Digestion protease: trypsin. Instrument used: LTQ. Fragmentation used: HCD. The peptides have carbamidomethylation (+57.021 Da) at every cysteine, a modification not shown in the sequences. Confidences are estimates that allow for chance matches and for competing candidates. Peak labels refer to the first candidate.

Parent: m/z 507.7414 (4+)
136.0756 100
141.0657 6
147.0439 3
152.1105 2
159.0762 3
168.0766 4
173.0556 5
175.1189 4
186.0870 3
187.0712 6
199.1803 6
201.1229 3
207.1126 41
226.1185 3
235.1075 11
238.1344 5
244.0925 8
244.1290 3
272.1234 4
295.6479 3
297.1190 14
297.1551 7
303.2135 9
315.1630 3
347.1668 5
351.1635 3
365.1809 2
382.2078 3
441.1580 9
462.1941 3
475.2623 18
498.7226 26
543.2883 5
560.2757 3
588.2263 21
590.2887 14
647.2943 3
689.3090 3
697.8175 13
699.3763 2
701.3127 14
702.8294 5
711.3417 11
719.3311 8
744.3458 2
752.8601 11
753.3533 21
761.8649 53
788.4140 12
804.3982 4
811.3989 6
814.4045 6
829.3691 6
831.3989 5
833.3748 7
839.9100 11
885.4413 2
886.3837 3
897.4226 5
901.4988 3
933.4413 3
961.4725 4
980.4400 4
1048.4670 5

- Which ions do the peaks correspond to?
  [(303.2135, "y_2 +RK"), (152.1105, "y_2²⁺"), (475.2623, "y_4 +GD"), (238.1344, "y_4²⁺"), (590.2887, "y_5 +D"), (295.6479, "y_5²⁺"), (719.3311, "y_6 +E"), (833.3748, "y_7 +N"), (980.4400, "y_8 +F"), (711.3417, "y_12²⁺"), (761.8649, "y_13²⁺ +T"), (811.3989, "y_14²⁺ +V"), (839.9100, "y_15²⁺ +G"), (560.2757, "y_15³⁺"), (897.4226, "y_16²⁺ +D"), (235.1075, "b_2 +YA"), (351.1635, "y_6-H2O²⁺"), (702.8294, "y_12-NH3²⁺"), (752.8601, "y_13-H2O²⁺"), (753.3533, "y_13-NH3²⁺"), (831.3989, "y_15-NH3²⁺"), (207.1126, "a_2"), (141.0657, "int. TG-H2O"), (159.0762, "int. TG"), (173.0556, "int. DG"), (187.0712, "int. AD"), (201.1229, "int. VT"), (244.0925, "int. NE"), (272.1234, "int. DGV"), (136.0756, "imm Y")]

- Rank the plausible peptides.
  YADGVTGRVEFNEDGDRK
Match probability: 99%
Alternative assignments: none in contention